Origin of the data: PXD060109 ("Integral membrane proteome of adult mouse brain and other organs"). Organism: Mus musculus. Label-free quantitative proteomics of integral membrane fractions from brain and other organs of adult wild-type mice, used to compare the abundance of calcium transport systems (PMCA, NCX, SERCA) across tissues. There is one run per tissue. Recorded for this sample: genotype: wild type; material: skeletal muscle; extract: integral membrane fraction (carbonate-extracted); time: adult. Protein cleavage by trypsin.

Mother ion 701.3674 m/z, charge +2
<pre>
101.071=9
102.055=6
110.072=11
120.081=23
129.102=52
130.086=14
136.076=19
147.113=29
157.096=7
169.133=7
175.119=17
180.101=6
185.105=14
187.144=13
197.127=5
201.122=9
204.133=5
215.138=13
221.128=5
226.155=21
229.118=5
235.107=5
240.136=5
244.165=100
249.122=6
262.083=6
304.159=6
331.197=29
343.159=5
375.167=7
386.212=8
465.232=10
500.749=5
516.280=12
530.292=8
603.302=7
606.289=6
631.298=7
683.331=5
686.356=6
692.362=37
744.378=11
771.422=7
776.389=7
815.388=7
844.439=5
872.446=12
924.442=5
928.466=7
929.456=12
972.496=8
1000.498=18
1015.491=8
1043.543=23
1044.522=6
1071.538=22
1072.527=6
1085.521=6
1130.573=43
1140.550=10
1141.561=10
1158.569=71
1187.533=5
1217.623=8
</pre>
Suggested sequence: (+27.99)-RPWYIQGAASPK
Estimated probability: 0.75
Precursor neutral mass: 1400.720 Da
Marked peaks:
<pre>
101.071=9 "Q immonium"
102.055=6 "none"
110.072=11 "none"
120.081=23 "none"
129.102=52 "y1-H2O"
130.086=14 "y1-NH3"
136.076=19 "Y immonium"
147.113=29 "y1"
157.096=7 "none"
169.133=7 "none"
175.119=17 "none"
180.101=6 "none"
185.105=14 "b1"
187.144=13 "none"
197.127=5 "none"
201.122=9 "none"
204.133=5 "none"
215.138=13 "none"
221.128=5 "none"
226.155=21 "y2-H2O"
229.118=5 "none"
235.107=5 "none"
240.136=5 "none"
244.165=100 "y2"
249.122=6 "none"
262.083=6 "none"
304.159=6 "none"
331.197=29 "y3"
343.159=5 "none"
375.167=7 "none"
386.212=8 "none"
465.232=10 "b7++"
500.749=5 "b8++"
516.280=12 "none"
530.292=8 "y6"
603.302=7 "a4"
606.289=6 "none"
631.298=7 "b4"
683.331=5 "none"
686.356=6 "none"
692.362=37 "p-H2O++"
744.378=11 "b5"
771.422=7 "y8"
776.389=7 "none"
815.388=7 "none"
844.439=5 "a6"
872.446=12 "b6"
924.442=5 "none"
928.466=7 "none"
929.456=12 "b7"
972.496=8 "a8"
1000.498=18 "b8"
1015.491=8 "none"
1043.543=23 "a9"
1044.522=6 "none"
1071.538=22 "b9"
1072.527=6 "none"
1085.521=6 "none"
1130.573=43 "a10"
1140.550=10 "b10-H2O"
1141.561=10 "b10-NH3"
1158.569=71 "b10"
1187.533=5 "none"
1217.623=8 "y11"
</pre>